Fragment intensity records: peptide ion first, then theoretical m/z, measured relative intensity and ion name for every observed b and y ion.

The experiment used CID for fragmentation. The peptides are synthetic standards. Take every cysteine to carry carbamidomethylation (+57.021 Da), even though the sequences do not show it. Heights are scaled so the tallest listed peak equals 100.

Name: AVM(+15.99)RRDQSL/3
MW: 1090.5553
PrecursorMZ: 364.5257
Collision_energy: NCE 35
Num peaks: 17
132.102 9 y1
171.113 4 b2
219.134 4 y2
237.628 1 b4²⁺
309.664 1 y5²⁺
315.679 4 b5²⁺
318.148 3 b3
347.193 18 y3
373.192 5 b6²⁺
387.714 1 y6²⁺
437.222 13 b7²⁺
461.232 28 y7²⁺
462.219 4 y4
480.738 100 b8²⁺
510.766 3 y8²⁺
630.350 1 b5
774.422 1 y6

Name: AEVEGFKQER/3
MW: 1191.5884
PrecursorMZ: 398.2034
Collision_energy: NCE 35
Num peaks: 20
152.584 1 y2²⁺
175.119 4 y1
201.087 92 b2
216.614 1 y3²⁺
280.661 2 y4²⁺
300.155 7 b3
304.162 1 y2
354.195 2 y5²⁺
381.195 2 b7²⁺
429.198 4 b4
432.220 6 y3
447.227 46 y7²⁺
486.219 1 b5
509.746 3 b9²⁺
561.283 100 y9²⁺
633.288 1 b6
707.383 1 y5
761.383 1 b7
764.405 2 y6
889.441 1 b8

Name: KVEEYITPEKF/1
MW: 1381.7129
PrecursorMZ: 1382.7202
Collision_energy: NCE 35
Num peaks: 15
423.224 1 y3
486.256 2 b4
520.277 8 y4
621.324 14 y5
649.319 5 b5
734.408 15 y6
762.403 25 b6
863.451 100 b7
897.472 15 y7
960.504 4 b8
1026.514 15 y8
1089.546 28 b9
1155.557 9 y9
1217.641 55 b10
1254.625 7 y10

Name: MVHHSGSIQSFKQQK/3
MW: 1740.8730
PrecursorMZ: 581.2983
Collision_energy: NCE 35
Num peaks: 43
202.119 1 y3²⁺
231.116 2 b2
253.121 1 b4²⁺
266.166 1 y4²⁺
275.171 4 y2
296.637 1 b5²⁺
325.147 1 b6²⁺
339.700 1 y5²⁺
368.175 13 b3
383.216 3 y6²⁺
403.230 3 y3
425.205 3 b8²⁺
447.246 2 y7²⁺
489.235 8 b9²⁺
503.788 2 y8²⁺
505.234 100 b4
531.325 6 y4
532.751 4 b10²⁺
547.304 2 y9²⁺
575.814 8 y10²⁺
592.266 2 b5
606.285 1 b11²⁺
619.330 27 y11²⁺
649.287 1 b6
670.332 3 b12²⁺
678.393 11 y5
687.860 54 y12²⁺
734.362 3 b13²⁺
736.320 3 b7
756.389 26 y13²⁺
765.425 14 y6
798.391 8 b14²⁺
805.924 2 y14²⁺
849.404 3 b8
893.484 3 y7
977.462 2 b9
1006.568 1 y8
1064.494 1 b10
1093.600 1 y9
1150.621 1 y10
1211.563 1 b11
1237.654 1 y11
1374.712 1 y12

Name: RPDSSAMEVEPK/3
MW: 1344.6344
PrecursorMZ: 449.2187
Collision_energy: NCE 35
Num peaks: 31
147.113 4 y1
185.098 3 b3²⁺
187.108 2 y3²⁺
244.166 11 y2
254.161 2 b2
272.130 2 b5²⁺
301.163 7 y5²⁺
307.648 9 b6²⁺
366.683 33 y6²⁺
369.188 5 b3
373.169 43 b7²⁺
373.208 43 y3
402.202 7 y7²⁺
437.690 100 b8²⁺
456.220 2 b4
472.277 32 y4
487.224 24 b9²⁺
489.234 1 y9²⁺
543.252 11 b5
546.747 1 y10²⁺
551.745 21 b10²⁺
595.274 4 y11²⁺
600.272 11 b11²⁺
601.319 38 y5
614.289 38 b6
732.360 15 y6
745.330 7 b7
803.397 1 y7
874.372 2 b8
890.429 1 y8
973.441 1 b9

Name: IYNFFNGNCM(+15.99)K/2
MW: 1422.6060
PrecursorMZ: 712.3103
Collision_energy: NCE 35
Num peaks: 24
277.155 16 b2
294.148 11 y2
313.125 6 y5²⁺
370.147 2 y6²⁺
391.198 28 b3
443.681 4 y7²⁺
454.179 15 y3
517.215 5 y8²⁺
538.266 28 b4
568.222 20 y4
574.237 51 y9²⁺
625.243 56 y5
655.768 33 y10²⁺
685.334 32 b5
739.286 68 y6
799.377 14 b6
856.399 5 b7
886.355 100 y7
970.442 8 b8
1033.423 50 y8
1130.472 13 b9
1147.466 64 y9
1277.508 19 b10
1310.529 2 y10

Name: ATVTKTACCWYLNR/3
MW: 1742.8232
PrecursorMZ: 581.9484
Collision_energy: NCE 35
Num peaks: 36
173.092 3 b2
175.119 1 y1
251.155 1 b5²⁺
272.160 1 b3
283.158 1 y4²⁺
289.162 4 y2
337.198 1 b7²⁺
373.208 2 b4
376.198 2 y5²⁺
402.246 20 y3
417.213 1 b8²⁺
456.213 4 y6²⁺
497.228 4 b9²⁺
501.303 2 b5
536.229 7 y7²⁺
565.309 24 y4
590.268 4 b10²⁺
602.351 1 b6
622.271 4 y9²⁺
671.800 15 b11²⁺
673.388 6 b7
686.318 12 y10²⁺
728.342 5 b12²⁺
736.842 48 y11²⁺
751.389 8 y5
785.363 2 b13²⁺
786.377 100 y12²⁺
833.419 3 b8
836.900 2 y13²⁺
911.419 3 y6
993.449 4 b9
1071.450 1 y7
1142.487 1 y8
1179.529 1 b10
1243.535 1 y9
1342.592 1 b11

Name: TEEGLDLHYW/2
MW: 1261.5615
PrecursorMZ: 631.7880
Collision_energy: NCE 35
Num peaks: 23
205.097 11 y1
231.098 40 b2
360.140 16 b3
367.169 1 y5²⁺
368.160 14 y2
417.162 5 b4
423.711 1 y6²⁺
448.211 1 b8²⁺
452.222 1 y7²⁺
505.219 29 y3
516.743 12 y8²⁺
530.246 20 b5
581.264 4 y9²⁺
618.303 30 y4
645.273 9 b6
733.330 62 y5
758.357 8 b7
846.414 12 y6
895.416 13 b8
903.436 52 y7
1032.479 100 y8
1058.479 19 b9
1161.521 1 y9

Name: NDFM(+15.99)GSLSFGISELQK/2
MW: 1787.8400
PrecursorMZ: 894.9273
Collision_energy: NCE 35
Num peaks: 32
275.171 2 y2
377.146 11 b3
388.255 8 y3
461.256 1 y8²⁺
517.298 15 y4
524.181 15 b4
561.314 1 y10²⁺
581.202 3 b5
604.330 80 y5
633.340 4 y12²⁺
668.234 9 b6
706.858 8 y13²⁺
717.414 12 y6
774.436 77 y7
780.392 55 y14²⁺
781.319 21 b7
837.906 7 y15²⁺
868.351 20 b8
921.504 54 y8
1008.536 100 y9
1015.419 12 b9
1072.440 5 b10
1121.620 31 y10
1185.525 26 b11
1208.652 11 y11
1265.674 49 y12
1272.557 8 b12
1401.599 6 b13
1412.709 20 y13
1514.683 13 b14
1559.777 1 y14
1642.742 11 b15

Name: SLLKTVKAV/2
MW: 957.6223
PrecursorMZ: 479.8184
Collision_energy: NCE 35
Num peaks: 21
189.123 9 y2
201.123 38 b2
259.171 1 y5²⁺
314.207 13 b3
317.218 5 y3
321.713 1 b6²⁺
323.218 1 y6²⁺
379.760 31 y7²⁺
385.760 5 b7²⁺
416.287 4 y4
421.279 35 b8²⁺
436.302 3 y8²⁺
442.302 3 b4
517.334 11 y5
543.350 3 b5
642.419 13 b6
645.429 28 y6
758.513 100 y7
770.513 11 b7
841.551 5 b8
871.598 1 y8

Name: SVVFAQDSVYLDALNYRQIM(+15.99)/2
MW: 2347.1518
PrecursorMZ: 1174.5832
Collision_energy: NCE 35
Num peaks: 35
407.196 4 y3
433.245 1 b4
504.282 5 b5
563.297 32 y4
632.340 6 b6
708.353 8 y11²⁺
726.360 42 y5
747.367 16 b7
801.403 9 y13²⁺
834.399 16 b8
840.403 86 y6
933.468 23 b9
953.487 57 y7
958.465 14 y16²⁺
971.489 15 b17²⁺
1024.524 59 y8
1031.999 21 y17²⁺
1081.533 43 y18²⁺
1092.060 54 b19²⁺
1096.531 32 b10
1139.551 98 y9
1209.615 22 b11
1252.635 51 y10
1324.642 17 b12
1395.679 19 b13
1415.699 100 y11
1508.763 23 b14
1514.767 16 y12
1601.799 16 y13
1622.806 13 b15
1716.826 14 y14
1785.869 20 b16
1844.885 12 y15
1915.922 6 y16
1941.970 10 b17